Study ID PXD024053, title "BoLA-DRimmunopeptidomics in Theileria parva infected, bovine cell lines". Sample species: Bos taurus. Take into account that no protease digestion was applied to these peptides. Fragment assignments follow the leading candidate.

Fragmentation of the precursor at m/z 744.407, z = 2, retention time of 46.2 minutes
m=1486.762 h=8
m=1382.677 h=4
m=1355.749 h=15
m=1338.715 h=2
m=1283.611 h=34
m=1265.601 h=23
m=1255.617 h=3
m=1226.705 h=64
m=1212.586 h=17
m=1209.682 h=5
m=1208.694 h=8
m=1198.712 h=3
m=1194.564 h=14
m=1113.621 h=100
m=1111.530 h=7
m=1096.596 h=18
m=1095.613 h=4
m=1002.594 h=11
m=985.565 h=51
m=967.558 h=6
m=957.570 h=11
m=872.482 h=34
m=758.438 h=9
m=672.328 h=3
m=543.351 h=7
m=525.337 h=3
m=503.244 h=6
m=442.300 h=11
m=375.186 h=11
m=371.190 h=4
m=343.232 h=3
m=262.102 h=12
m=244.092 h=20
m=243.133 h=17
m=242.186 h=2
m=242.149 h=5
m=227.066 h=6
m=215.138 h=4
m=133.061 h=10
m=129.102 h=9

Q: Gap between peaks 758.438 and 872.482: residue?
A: Gap of 114.044 observed, consistent with residue mass 114.043 for asparagine (N).

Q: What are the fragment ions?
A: 133.06: y1 +N, 262.10: y2 +E, 375.19: y3 +L, 503.24: y4 +Q, 242.19: b2 +KL, 343.23: b3 +T, 442.30: b4 +V, 543.35: b5 +T, 758.44: b7 +SQ, 872.48: b8 +N, 985.57: b9 +L, 1113.62: b10 +Q, 1226.71: b11 +L, 1355.75: b12 +E, 244.09: y2-H2O, 525.34: b5-H2O, 967.56: b9-H2O, 1095.61: b10-H2O, 1096.60: b10-NH3, 1208.69: b11-H2O, 1209.68: b11-NH3, 1338.72: b12-NH3, 957.57: a9, 1198.71: a11, 215.14: int(LT), 242.15: int(LQ), 243.13: int(LE), 371.19: int(QLE)

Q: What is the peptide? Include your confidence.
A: KLTVTSQNLQLEN (0.99)